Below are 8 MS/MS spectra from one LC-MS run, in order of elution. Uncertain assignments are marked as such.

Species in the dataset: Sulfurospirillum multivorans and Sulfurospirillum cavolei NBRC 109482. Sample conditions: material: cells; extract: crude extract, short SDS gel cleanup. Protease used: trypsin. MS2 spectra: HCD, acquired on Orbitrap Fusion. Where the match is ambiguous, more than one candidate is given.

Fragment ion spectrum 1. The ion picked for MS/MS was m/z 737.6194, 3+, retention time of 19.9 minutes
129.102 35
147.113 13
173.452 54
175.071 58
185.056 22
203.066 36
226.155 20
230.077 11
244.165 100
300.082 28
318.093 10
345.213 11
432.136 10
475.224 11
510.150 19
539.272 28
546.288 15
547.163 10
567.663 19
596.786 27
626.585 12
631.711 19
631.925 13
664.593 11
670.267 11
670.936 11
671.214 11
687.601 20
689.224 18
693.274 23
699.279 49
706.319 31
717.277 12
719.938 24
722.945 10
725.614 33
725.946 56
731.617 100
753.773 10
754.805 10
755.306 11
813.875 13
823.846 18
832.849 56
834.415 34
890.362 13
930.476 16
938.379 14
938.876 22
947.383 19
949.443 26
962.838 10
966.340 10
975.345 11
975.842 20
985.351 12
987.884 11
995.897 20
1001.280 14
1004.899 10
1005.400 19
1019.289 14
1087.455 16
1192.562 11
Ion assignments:
| m/z | ion |
|---|---|
| 147.11 | y1 +K |
| 244.17 | y2 +P |
| 345.21 | y3 +T |
| 546.29 | y5 +SN |
| 706.32 | y6 +C(+57.02) |
| 834.42 | y7 +K |
| 949.44 | y8 +D |
| 475.22 | y8++ |
| 539.27 | y9++ +K |
| 1192.56 | y10 +D |
| 596.79 | y10++ |
| 754.81 | y12++ +YD(+37.95) |
| 832.85 | y14++ +GV |
| 890.36 | y15++ +D |
| 947.38 | y16++ +N |
| 631.93 | y16+++ |
| 1004.90 | y17++ +D |
| 670.27 | y17+++ |
| 699.28 | y18+++ +S |
| 203.07 | b2 +DS |
| 318.09 | b3 +D |
| 432.14 | b4 +N |
| 547.16 | b5 +D |
| 1019.29 | b9 |
| 631.71 | b11++ +DK |
| 689.22 | b12++ +D |
| 129.10 | y1-H2O |
| 226.16 | y2-H2O |
| 823.85 | y14-H2O++ |
| 938.38 | y16-H2O++ |
| 938.88 | y16-NH3++ |
| 995.90 | y17-H2O++ |
| 185.06 | b2-H2O |
| 300.08 | b3-H2O |
| 1001.28 | b9-H2O |
| 975.35 | b17-H2O++ |
| 975.84 | b17-NH3++ |
| 175.07 | a2 |
| 731.62 | precursor-H2O+++ |
| 230.08 | int. DN |
| 755.31 | y12++ M+1 |
| 1005.40 | y17++ M+1 |
Top candidate: DSDNDGVYDDKDKC(+57.02)SNTPK with a calcium ion in place of two protons (+37.947 Da); the site is not settled
Confidence in the match: probable
Species: Sulfurospirillum multivorans

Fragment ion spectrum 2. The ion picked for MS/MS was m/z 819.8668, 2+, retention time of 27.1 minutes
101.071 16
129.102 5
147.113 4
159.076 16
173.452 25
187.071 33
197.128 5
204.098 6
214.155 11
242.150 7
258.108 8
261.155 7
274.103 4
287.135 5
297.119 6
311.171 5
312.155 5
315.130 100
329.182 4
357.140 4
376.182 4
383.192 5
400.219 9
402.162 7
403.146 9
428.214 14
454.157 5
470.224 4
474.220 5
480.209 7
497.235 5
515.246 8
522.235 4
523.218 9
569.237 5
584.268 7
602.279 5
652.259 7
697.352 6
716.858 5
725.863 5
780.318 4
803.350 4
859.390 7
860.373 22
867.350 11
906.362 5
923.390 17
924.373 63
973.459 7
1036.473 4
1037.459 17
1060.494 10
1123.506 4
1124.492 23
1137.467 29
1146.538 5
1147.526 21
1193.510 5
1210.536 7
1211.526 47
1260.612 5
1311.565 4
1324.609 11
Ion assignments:
| m/z | ion |
|---|---|
| 147.11 | y1 +K |
| 261.16 | y2 +N |
| 376.18 | y3 +N(+0.98) |
| 523.22 | y4 +M(+15.99) |
| 652.26 | y5 +E |
| 780.32 | y6 +Q |
| 867.35 | y7 +S |
| 924.37 | y8 +G |
| 1037.46 | y9 +I |
| 1124.49 | y10 +S |
| 1211.53 | y11 +S |
| 1324.61 | y12 +I |
| 187.07 | b2 +GE |
| 315.13 | b3 +Q |
| 428.21 | b4 +I |
| 515.25 | b5 +S |
| 602.28 | b6 +S |
| 129.10 | y1-H2O |
| 803.35 | y7-CH4SO |
| 860.37 | y8-CH4SO |
| 906.36 | y8-H2O |
| 973.46 | y9-CH4SO |
| 1060.49 | y10-CH4SO |
| 1147.53 | y11-CH4SO |
| 1193.51 | y11-H2O |
| 1260.61 | y12-CH4SO |
| 297.12 | b3-H2O |
| 497.24 | b5-H2O |
| 584.27 | b6-H2O |
| 697.35 | b7-H2O |
| 159.08 | a2 |
| 287.14 | a3 |
| 400.22 | a4 |
| 214.16 | int. QI-CO |
| 242.15 | int. QI |
| 258.11 | int. EQ |
| 311.17 | int. QIS-H2O |
| 329.18 | int. QIS |
| 402.16 | int. GSQE |
| 101.07 | imm Q |
Top candidate: GEQISSIGSQEM(+15.99)N(+0.98)NK
Confidence in the match: probable
Lower-ranked matches: GEQISSIGSQEM(+15.99)NN(+0.98)K - unlikely
Calculated monoisotopic mass: 1637.7203 Da | Matched intensity: 76% | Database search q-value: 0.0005 | Species: Sulfurospirillum multivorans

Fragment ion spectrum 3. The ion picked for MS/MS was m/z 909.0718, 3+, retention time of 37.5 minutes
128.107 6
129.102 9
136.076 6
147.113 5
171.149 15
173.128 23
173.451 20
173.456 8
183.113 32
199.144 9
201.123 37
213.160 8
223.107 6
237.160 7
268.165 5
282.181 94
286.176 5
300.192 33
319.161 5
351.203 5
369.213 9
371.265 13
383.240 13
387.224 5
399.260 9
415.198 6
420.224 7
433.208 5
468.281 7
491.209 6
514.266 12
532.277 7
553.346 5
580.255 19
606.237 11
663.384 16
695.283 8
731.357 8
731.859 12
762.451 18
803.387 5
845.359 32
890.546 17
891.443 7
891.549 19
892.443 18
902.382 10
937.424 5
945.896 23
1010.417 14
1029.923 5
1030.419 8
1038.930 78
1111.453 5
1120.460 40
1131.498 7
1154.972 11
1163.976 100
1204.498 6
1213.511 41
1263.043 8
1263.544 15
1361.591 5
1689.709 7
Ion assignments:
| m/z | ion |
|---|---|
| 147.11 | y1 +K |
| 420.22 | y3 +WS |
| 580.26 | y4 +C(+57.02) |
| 695.28 | y5 +D |
| 937.42 | y7 +NK |
| 1131.50 | y8 +H(+57.02) |
| 1361.59 | y10 +TE |
| 1689.71 | y13 +PAC(+57.02) |
| 845.36 | y13++ |
| 902.38 | y14++ +N |
| 945.90 | y15++ +S |
| 1010.42 | y16++ +E |
| 1038.93 | y17++ +G |
| 1120.46 | y18++ +Y |
| 1163.98 | y19++ +S |
| 1213.51 | y20++ +V |
| 1263.04 | y21++ +V |
| 201.12 | b2 +VT |
| 300.19 | b3 +V |
| 399.26 | b4 +V |
| 129.10 | y1-H2O |
| 1029.92 | y17-H2O++ |
| 1030.42 | y17-NH3++ |
| 1111.45 | y18-H2O++ |
| 1154.97 | y19-H2O++ |
| 1204.50 | y20-H2O++ |
| 183.11 | b2-H2O |
| 282.18 | b3-H2O |
| 468.28 | b5-H2O |
| 173.13 | a2 |
| 371.27 | a4 |
| 171.15 | int. VV-CO |
| 199.14 | int. VV |
| 268.17 | int. VVS-H2O |
| 286.18 | int. VVS |
| 387.22 | int. TVVS |
| 136.08 | imm Y |
| 1263.54 | y21++ M+1 |
Top candidate: VTVVSYGESNPAC(+57.02)TEH(+57.02)NKDC(+57.02)WSK
Confidence in the match: probable
Calculated monoisotopic mass: 2724.1908 Da | Matched intensity: 75% | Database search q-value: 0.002 | Species: Sulfurospirillum multivorans

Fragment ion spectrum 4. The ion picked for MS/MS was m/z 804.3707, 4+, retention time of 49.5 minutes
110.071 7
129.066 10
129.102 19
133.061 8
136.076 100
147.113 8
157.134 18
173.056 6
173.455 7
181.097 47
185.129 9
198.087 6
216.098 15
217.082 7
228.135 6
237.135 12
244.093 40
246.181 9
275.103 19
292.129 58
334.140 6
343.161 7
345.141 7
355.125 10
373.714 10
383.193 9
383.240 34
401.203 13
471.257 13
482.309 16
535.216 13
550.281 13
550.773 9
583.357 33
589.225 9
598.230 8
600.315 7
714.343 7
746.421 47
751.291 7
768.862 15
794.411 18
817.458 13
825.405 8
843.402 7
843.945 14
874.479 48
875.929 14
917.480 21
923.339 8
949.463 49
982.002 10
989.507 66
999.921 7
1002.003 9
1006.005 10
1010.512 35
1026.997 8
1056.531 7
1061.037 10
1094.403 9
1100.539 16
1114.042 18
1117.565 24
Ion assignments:
| m/z | ion |
|---|---|
| 147.11 | y1 +K |
| 246.18 | y2 +V |
| 383.24 | y3 +H |
| 482.31 | y4 +V |
| 583.36 | y5 +T |
| 746.42 | y6 +Y |
| 373.71 | y6++ |
| 817.46 | y7 +A |
| 874.48 | y8 +G |
| 989.51 | y9 +D |
| 1117.57 | y10 +Q |
| 794.41 | y14++ |
| 843.95 | y15++ +V |
| 917.48 | y16++ +F |
| 982.00 | y17++ +E |
| 1010.51 | y18++ +G |
| 1061.04 | y19++ +T |
| 292.13 | b2 +YQ |
| 535.22 | b4 +N(+0.98)Q |
| 751.29 | b6 +TD |
| 923.34 | b8 +GD |
| 1094.40 | b10 +GN |
| 999.92 | b18++ |
| 129.10 | y1-H2O |
| 1100.54 | y10-NH3 |
| 550.28 | y10-H2O++ |
| 550.77 | y10-NH3++ |
| 1002.00 | y18-NH3++ |
| 275.10 | b2-NH3 |
| 129.07 | int. GA |
| 173.06 | int. DG |
| 198.09 | int. NT-H2O |
| 216.10 | int. NT |
| 217.08 | int. TD |
| 228.14 | int. QV |
| 237.14 | int. VH |
| 244.09 | int. QN(+0.98) |
| 334.14 | int. GEF |
| 343.16 | int. DQV |
| 345.14 | int. N(+0.98)QT |
| 471.26 | int. VKDQ |
| 110.07 | imm H |
| 136.08 | imm Y |
Top candidate: YQN(+0.98)QTDGDGNTGEFVKDQVQDGAYTVHVK
Confidence in the match: likely
Lower-ranked matches: YQNQ(+0.98)TDGDGNTGEFVKDQVQDGAYTVHVK - unlikely
Species: Sulfurospirillum multivorans

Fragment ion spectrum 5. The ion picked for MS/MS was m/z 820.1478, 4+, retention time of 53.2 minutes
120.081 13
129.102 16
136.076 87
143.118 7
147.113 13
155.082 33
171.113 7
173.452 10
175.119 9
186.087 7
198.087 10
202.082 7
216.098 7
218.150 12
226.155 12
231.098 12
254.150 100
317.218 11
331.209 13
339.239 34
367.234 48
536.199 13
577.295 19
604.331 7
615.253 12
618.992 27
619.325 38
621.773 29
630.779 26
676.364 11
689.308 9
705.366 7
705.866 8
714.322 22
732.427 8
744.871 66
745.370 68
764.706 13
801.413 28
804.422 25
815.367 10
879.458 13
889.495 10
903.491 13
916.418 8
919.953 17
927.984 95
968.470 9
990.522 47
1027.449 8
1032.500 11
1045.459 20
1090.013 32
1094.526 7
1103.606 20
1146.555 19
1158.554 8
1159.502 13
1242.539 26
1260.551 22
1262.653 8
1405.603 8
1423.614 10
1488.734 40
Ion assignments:
| m/z | ion |
|---|---|
| 147.11 | y1 +K |
| 218.15 | y2 +A |
| 317.22 | y3 +V |
| 604.33 | y6 +ATD |
| 732.43 | y7 +K |
| 619.33 | y11++ |
| 1488.73 | y14 +PN(-17.03)G |
| 744.87 | y14++ |
| 801.41 | y15++ +L |
| 879.46 | y17++ +GV |
| 927.98 | y18++ +P |
| 618.99 | y18+++ |
| 186.09 | b2 +AN |
| 615.25 | b5 +YEH |
| 714.32 | b6 +V |
| 815.37 | b7 +T |
| 916.42 | b8 +T |
| 1045.46 | b9 +E |
| 1159.50 | b10 +N |
| 1260.55 | b11 +T |
| 630.78 | b11++ |
| 1423.61 | b12 +Y |
| 129.10 | y1-H2O |
| 1027.45 | b9-H2O |
| 1242.54 | b11-H2O |
| 621.77 | b11-H2O++ |
| 1405.60 | b12-H2O |
| 143.12 | int. VA-CO |
| 155.08 | int. PG |
| 171.11 | int. VA |
| 198.09 | int. NT-H2O |
| 216.10 | int. NT |
| 231.10 | int. TE |
| 254.15 | int. PGV |
| 367.23 | int. PGVL |
| 136.08 | imm Y |
| 745.37 | y14++ M+1 |
Top candidate: ANYEHVTTENTYPGVLPN(-17.03)GYLNDKATDVAK
Confidence in the match: possible
Lower-ranked matches: ANYEHVTTENTYPGVLPNGYLN(-17.03)DKATDVAK - unlikely

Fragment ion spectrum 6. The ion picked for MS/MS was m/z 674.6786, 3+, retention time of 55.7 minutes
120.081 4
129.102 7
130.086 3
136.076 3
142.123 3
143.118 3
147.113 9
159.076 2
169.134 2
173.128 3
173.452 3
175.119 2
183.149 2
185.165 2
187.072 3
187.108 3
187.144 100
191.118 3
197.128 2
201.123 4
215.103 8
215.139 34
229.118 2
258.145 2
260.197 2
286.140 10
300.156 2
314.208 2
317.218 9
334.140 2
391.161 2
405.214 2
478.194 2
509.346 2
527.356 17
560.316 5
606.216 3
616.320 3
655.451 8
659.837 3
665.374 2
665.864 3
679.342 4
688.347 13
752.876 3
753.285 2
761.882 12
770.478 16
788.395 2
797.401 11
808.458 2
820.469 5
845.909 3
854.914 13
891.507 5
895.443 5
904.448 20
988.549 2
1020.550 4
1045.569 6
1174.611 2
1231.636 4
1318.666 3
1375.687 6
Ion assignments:
| m/z | ion |
|---|---|
| 147.11 | y1 +K |
| 260.20 | y2 +L |
| 317.22 | y3 +G |
| 527.36 | y5 +PI |
| 655.45 | y6 +K |
| 770.48 | y7 +D |
| 988.55 | y8 +W(+31.99) |
| 1045.57 | y9 +G |
| 1174.61 | y10 +E |
| 1231.64 | y11 +G |
| 616.32 | y11++ |
| 1318.67 | y12 +S |
| 659.84 | y12++ |
| 1375.69 | y13 +G |
| 688.35 | y13++ |
| 761.88 | y14++ +F |
| 797.40 | y15++ +A |
| 854.91 | y16++ +D |
| 904.45 | y17++ +V |
| 215.14 | b2 +TI |
| 314.21 | b3 +V |
| 129.10 | y1-H2O |
| 130.09 | y1-NH3 |
| 679.34 | y13-H2O++ |
| 752.88 | y14-H2O++ |
| 788.40 | y15-H2O++ |
| 845.91 | y16-H2O++ |
| 895.44 | y17-H2O++ |
| 197.13 | b2-H2O |
| 187.14 | a2 |
| 159.08 | int. DA-CO |
| 187.07 | int. DA |
| 187.11 | int. VD-CO |
| 215.10 | int. VD |
| 286.14 | int. VDA |
| 334.14 | int. DAF |
| 391.16 | int. DAFG |
| 120.08 | imm F |
Top candidate: TIVDAFGSGEGW(+31.99)DKPIGLK
Confidence in the match: probable
Calculated monoisotopic mass: 2021.0106 Da | Matched intensity: 83% | Species: Sulfurospirillum multivorans

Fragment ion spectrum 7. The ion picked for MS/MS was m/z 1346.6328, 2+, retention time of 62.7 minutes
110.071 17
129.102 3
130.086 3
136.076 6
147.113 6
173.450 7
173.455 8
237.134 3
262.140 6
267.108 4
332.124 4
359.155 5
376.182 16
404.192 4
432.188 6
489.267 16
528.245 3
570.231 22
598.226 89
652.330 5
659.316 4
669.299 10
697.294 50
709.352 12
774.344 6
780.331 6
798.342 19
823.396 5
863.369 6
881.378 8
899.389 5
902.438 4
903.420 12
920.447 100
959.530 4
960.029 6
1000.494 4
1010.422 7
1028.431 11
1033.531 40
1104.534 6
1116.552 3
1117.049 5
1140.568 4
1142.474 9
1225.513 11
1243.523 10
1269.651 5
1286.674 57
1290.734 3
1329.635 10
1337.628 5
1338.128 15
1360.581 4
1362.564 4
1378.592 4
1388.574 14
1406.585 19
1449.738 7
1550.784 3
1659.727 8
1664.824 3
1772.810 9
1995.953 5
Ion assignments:
| m/z | ion |
|---|---|
| 147.11 | y1 +K |
| 262.14 | y2 +D |
| 376.18 | y3 +N |
| 489.27 | y4 +L |
| 652.33 | y5 +Y |
| 709.35 | y6 +G |
| 823.40 | y7 +N |
| 920.45 | y8 +P |
| 1033.53 | y9 +L |
| 1286.67 | y12 +PGV |
| 1449.74 | y13 +Y |
| 1550.78 | y14 +T |
| 1664.82 | y15 +N |
| 1995.95 | y18 +TTE |
| 1116.55 | y20++ +HV |
| 332.12 | b3 +AN(-17.03)Y |
| 598.23 | b5 +EH |
| 697.29 | b6 +V |
| 798.34 | b7 +T |
| 899.39 | b8 +T |
| 1028.43 | b9 +E |
| 1142.47 | b10 +N |
| 1243.52 | b11 +T |
| 1406.59 | b12 +Y |
| 1659.73 | b15 +PGV |
| 1772.81 | b16 +L |
| 129.10 | y1-H2O |
| 130.09 | y1-NH3 |
| 359.16 | y3-NH3 |
| 902.44 | y8-H2O |
| 903.42 | y8-NH3 |
| 1269.65 | y12-NH3 |
| 780.33 | b7-H2O |
| 881.38 | b8-H2O |
| 1010.42 | b9-H2O |
| 1225.51 | b11-H2O |
| 1388.57 | b12-H2O |
| 570.23 | a5 |
| 669.30 | a6 |
| 1378.59 | a12 |
| 1337.63 | precursor-H2O++ |
| 1338.13 | precursor-NH3++ |
| 237.13 | int. HV |
| 267.11 | int. EH |
| 432.19 | int. PNGY |
| 659.32 | int. PNGYLN |
| 110.07 | imm H |
| 136.08 | imm Y |
| 1117.05 | y20++ M+1 |
Top candidate: AN(-17.03)YEHVTTENTYPGVLPNGYLNDK
Confidence in the match: likely

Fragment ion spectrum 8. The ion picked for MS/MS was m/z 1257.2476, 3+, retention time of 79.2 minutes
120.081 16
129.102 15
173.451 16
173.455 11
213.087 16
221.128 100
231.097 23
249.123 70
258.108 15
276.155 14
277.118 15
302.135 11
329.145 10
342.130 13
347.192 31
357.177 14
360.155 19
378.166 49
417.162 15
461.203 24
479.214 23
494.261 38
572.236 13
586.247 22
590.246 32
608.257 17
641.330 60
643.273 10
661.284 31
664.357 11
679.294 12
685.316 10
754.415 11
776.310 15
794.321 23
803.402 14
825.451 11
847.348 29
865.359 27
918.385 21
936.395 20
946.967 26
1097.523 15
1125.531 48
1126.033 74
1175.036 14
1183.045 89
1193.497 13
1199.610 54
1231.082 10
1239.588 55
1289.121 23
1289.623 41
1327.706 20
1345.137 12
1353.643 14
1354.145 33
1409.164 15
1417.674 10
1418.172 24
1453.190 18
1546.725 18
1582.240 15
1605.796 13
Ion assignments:
| m/z | ion |
|---|---|
| 276.16 | y2 +EK |
| 347.19 | y3 +A |
| 494.26 | y4 +F |
| 641.33 | y5 +F |
| 754.42 | y6 +I |
| 825.45 | y7 +A |
| 1199.61 | y10 +PYN |
| 1327.71 | y11 +K |
| 664.36 | y11++ |
| 1605.80 | y13 +YD |
| 803.40 | y13++ |
| 946.97 | y16++ +GMV |
| 1125.53 | y20++ |
| 1183.05 | y21++ +N(+0.98) |
| 1239.59 | y22++ +L |
| 1289.12 | y23++ +V |
| 1353.64 | y24++ +E |
| 1417.67 | y25++ +Q |
| 1453.19 | y26++ +A |
| 249.12 | b2 +TF |
| 378.17 | b3 +E |
| 479.21 | b4 +T |
| 608.26 | b5 +E |
| 679.29 | b6 +A |
| 794.32 | b7 +D |
| 865.36 | b8 +A |
| 936.40 | b9 +A |
| 1193.50 | b11 +QE |
| 129.10 | y1-H2O |
| 1231.08 | y22-NH3++ |
| 1345.14 | y24-NH3++ |
| 1409.16 | y25-NH3++ |
| 360.16 | b3-H2O |
| 461.20 | b4-H2O |
| 590.25 | b5-H2O |
| 661.28 | b6-H2O |
| 776.31 | b7-H2O |
| 847.35 | b8-H2O |
| 918.39 | b9-H2O |
| 221.13 | a2 |
| 213.09 | int. ET-H2O |
| 231.10 | int. ET |
| 258.11 | int. QE |
| 277.12 | int. FE |
| 302.14 | int. TEA |
| 329.15 | int. AQE |
| 357.18 | int. QEV |
| 417.16 | int. TEAD |
| 120.08 | imm F |
| 1126.03 | y20++ M+1 |
| 1289.62 | y23++ M+1 |
| 1354.15 | y24++ M+1 |
| 1418.17 | y25++ M+1 |
Top candidate: TFETEADAAQEVLN(+0.98)GNADGMVYDKPYNAIFFAEK
Confidence in the match: probable
Lower-ranked matches: TFETEADAAQEVLNGN(+0.98)ADGMVYDKPYNAIFFAEK - unlikely
Calculated monoisotopic mass: 3768.7141 Da | Matched intensity: 90% | Species: Sulfurospirillum multivorans